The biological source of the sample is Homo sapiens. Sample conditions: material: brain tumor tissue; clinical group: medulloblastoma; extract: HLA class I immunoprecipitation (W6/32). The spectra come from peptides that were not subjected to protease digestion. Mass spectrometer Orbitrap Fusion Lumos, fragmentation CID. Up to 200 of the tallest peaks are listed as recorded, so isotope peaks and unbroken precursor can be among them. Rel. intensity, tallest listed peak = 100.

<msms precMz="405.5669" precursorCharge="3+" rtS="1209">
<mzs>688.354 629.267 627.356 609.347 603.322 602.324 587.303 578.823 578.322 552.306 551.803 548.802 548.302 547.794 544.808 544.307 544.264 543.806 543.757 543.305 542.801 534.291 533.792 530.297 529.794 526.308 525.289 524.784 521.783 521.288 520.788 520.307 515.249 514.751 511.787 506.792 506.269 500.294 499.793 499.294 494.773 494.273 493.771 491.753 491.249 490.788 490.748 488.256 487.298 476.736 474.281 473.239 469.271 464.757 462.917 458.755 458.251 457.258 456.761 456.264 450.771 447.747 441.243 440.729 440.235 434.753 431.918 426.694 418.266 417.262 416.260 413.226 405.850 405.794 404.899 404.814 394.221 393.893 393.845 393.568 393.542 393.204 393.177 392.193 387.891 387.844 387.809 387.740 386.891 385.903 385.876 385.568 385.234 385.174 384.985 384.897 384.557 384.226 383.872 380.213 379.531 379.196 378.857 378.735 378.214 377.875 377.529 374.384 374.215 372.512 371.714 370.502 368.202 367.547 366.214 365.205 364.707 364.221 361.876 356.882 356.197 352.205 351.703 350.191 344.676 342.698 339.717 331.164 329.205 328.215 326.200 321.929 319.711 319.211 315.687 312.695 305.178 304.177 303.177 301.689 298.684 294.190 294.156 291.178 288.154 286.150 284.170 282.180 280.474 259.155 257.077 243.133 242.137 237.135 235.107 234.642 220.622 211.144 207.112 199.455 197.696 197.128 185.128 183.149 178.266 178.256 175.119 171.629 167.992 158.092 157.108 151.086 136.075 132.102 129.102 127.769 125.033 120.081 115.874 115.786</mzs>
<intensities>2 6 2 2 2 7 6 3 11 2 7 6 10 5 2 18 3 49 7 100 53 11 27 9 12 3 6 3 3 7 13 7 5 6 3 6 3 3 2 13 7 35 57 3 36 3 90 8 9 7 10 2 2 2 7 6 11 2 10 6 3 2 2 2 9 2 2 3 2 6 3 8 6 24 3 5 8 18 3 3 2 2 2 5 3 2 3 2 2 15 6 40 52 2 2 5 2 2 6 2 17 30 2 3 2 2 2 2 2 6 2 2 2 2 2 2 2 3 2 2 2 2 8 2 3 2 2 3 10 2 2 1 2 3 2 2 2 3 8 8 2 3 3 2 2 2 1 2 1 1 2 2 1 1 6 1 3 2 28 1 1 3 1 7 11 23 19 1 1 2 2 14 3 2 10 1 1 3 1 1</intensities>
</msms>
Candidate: RFLGPRNAQR (90%)
Formula: C52H87N21O13
Mass error: -0.3 ppm
Intensity explained: 10%
Backbone bonds with an ion: 8 of 9
From protein: Mitofusin-1 (MFN1, Q8IWA4)
Organism: Homo sapiens
Precursor neutral mass: 1213.679 Da
Labelled peaks: 120.081 -> immonium F, 157.108 -> y1-H2O, 158.092 -> y1-NH3, 175.119 -> y1, 286.150 -> y2-NH3, 303.177 -> y2, 304.177 -> b2, 364.221 -> b6 2+, 374.215 -> y3, 417.262 -> b3, 418.266 -> b3 isotope, 447.747 -> y8-NH3 2+, 456.264 -> y8 2+, 456.761 -> b8 2+, 474.281 -> b4, 488.256 -> y4, 511.787 -> b9-H2O 2+, 520.788 -> b9 2+, 521.288 -> b9 2+ isotope, 529.794 -> y9 2+, 530.297 -> y9 2+ isotope